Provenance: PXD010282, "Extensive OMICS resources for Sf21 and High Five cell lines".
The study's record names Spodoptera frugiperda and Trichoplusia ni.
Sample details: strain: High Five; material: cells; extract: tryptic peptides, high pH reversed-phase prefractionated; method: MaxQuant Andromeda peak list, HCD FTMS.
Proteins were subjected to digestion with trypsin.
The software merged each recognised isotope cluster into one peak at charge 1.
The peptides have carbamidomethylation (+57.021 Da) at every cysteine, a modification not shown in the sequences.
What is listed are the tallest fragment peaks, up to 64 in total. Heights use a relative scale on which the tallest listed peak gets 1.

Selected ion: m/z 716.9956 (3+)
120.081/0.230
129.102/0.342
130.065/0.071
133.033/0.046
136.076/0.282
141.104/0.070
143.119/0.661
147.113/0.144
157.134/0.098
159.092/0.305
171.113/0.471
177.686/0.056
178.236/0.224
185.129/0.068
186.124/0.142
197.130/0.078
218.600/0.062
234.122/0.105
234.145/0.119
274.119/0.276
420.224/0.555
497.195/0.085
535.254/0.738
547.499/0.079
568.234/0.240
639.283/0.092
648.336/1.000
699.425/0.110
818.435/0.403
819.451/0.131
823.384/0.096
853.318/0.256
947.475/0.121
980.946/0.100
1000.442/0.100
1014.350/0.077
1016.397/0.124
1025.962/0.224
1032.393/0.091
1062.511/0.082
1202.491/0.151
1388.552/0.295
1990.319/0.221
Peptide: VAETEHAFDSDEGIIDWSK
ID confidence: almost certain
Also possible: none in contention
PTMs: none
Elemental formula: C94H137N23O35
Theoretical neutral mass: 2147.9647 Da
Cleavages seen: 11 of 18
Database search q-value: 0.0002
Protein: RNA-binding protein 5-like (LOC113499212, A0A7E5W5A0)
Peaks accounted for: 120.081 is imm(F); 129.102 is y1-H2O; 143.119 is a2; 147.113 is y1; 159.092 is imm(W); 171.113 is b2; 234.145 is y2; 274.119 is int(WS); 420.224 is y3; 497.195 is int(ETEH); 535.254 is y4; 648.336 is y5; 818.435 is y7; 947.475 is y8; 980.946 is y17-H2O++; 1000.442 is b9; 1062.511 is y9; 1202.491 is b11; 1388.552 is b13